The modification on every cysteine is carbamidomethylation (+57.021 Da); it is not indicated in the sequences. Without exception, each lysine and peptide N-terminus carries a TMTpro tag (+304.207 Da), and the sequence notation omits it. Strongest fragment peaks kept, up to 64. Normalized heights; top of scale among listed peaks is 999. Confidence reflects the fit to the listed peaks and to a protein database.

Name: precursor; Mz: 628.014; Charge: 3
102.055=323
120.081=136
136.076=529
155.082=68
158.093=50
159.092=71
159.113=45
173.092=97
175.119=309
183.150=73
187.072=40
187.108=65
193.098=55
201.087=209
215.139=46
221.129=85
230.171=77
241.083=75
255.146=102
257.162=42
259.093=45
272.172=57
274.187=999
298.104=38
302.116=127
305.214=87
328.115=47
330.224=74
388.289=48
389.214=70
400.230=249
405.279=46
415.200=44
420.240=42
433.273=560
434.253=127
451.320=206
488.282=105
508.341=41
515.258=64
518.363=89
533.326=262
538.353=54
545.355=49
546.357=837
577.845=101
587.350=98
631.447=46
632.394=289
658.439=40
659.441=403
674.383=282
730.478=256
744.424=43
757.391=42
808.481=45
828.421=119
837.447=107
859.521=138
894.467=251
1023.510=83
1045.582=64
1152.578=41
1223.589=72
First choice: QLIAEEGYSVVDVR, probability 99%
Molecular formula: C77[13C]7H137N19[15N]2O27
Theoretical neutral mass: 1881.0168 Da
Intensity explained: 68%
Cleavages seen: 13 of 13
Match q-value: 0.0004
Taxon: Arabidopsis thaliana
Neutral mass: 1881.020 Da
Fragment annotation:
102.055=323 "immonium E"
120.081=136 "unassigned"
136.076=529 "immonium Y"
155.082=68 "unassigned"
158.093=50 "y1-17"
159.092=71 "unassigned"
159.113=45 "int(SV-28)"
173.092=97 "int(AE-28)"
175.119=309 "y1"
183.150=73 "unassigned"
187.072=40 "int(EG)"
187.108=65 "int(SV)"
193.098=55 "unassigned"
201.087=209 "int(AE)"
215.139=46 "unassigned"
221.129=85 "unassigned"
230.171=77 "unassigned"
241.083=75 "int(EE-18)"
255.146=102 "unassigned"
257.162=42 "y2-17"
259.093=45 "int(EE)"
272.172=57 "unassigned"
274.187=999 "y2"
298.104=38 "unassigned"
302.116=127 "unassigned"
305.214=87 "whole tag"
328.115=47 "unassigned"
330.224=74 "unassigned"
388.289=48 "unassigned"
389.214=70 "y3"
400.230=249 "unassigned"
405.279=46 "a1"
415.200=44 "unassigned"
420.240=42 "unassigned"
433.273=560 "b1"
434.253=127 "unassigned"
451.320=206 "unassigned"
488.282=105 "y4"
508.341=41 "unassigned"
515.258=64 "unassigned"
518.363=89 "a2"
533.326=262 "unassigned"
538.353=54 "unassigned"
545.355=49 "unassigned"
546.357=837 "b2"
577.845=101 "unassigned"
587.350=98 "y5"
631.447=46 "a3"
632.394=289 "unassigned"
658.439=40 "unassigned"
659.441=403 "b3"
674.383=282 "y6"
730.478=256 "b4"
744.424=43 "unassigned"
757.391=42 "unassigned"
808.481=45 "unassigned"
828.421=119 "unassigned"
837.447=107 "y7"
859.521=138 "b5"
894.467=251 "y8"
1023.510=83 "y9"
1045.582=64 "b7"
1152.578=41 "unassigned"
1223.589=72 "y11"

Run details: Source species: Arabidopsis thaliana. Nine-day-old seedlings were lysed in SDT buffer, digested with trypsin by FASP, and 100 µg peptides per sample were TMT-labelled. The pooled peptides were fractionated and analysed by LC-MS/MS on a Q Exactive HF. The digesting enzyme was trypsin. Instrument = Q Exactive HF; fragmentation = HCD.